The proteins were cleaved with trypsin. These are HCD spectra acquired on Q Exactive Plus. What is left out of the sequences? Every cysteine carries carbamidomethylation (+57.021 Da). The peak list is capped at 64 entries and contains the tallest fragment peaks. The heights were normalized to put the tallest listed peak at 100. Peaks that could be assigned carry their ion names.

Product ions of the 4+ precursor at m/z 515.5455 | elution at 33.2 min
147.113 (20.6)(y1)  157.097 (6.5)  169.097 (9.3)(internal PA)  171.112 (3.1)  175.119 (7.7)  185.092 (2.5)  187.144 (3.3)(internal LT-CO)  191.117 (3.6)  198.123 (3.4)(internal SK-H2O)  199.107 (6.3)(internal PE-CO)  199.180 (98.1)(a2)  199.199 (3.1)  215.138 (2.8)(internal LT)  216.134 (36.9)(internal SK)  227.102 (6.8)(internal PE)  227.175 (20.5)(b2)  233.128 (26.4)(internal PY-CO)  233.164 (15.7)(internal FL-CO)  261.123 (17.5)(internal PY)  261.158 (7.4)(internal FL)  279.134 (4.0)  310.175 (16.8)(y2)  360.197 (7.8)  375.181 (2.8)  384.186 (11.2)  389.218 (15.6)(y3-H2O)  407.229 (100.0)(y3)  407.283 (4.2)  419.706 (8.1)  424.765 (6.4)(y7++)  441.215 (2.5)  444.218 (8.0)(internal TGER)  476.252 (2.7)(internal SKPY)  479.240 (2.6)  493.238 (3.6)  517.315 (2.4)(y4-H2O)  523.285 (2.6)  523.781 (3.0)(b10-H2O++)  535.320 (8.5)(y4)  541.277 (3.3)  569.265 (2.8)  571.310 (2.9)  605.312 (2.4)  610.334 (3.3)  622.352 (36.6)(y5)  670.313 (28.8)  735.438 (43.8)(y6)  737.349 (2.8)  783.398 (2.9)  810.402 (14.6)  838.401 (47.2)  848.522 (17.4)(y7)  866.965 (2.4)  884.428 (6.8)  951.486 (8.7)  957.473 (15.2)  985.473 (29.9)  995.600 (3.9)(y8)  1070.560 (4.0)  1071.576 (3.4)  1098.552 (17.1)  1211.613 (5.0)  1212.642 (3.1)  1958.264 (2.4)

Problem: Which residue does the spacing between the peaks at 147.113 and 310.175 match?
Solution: Gap 163.062: tyrosine (Y), residue mass 163.063.

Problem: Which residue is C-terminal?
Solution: K (lysine).

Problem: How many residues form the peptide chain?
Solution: A total of 18 residues.

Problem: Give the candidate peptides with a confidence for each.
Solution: LLTGERPEPAFLISKPYK
Match probability: 0.99
Other contenders: none close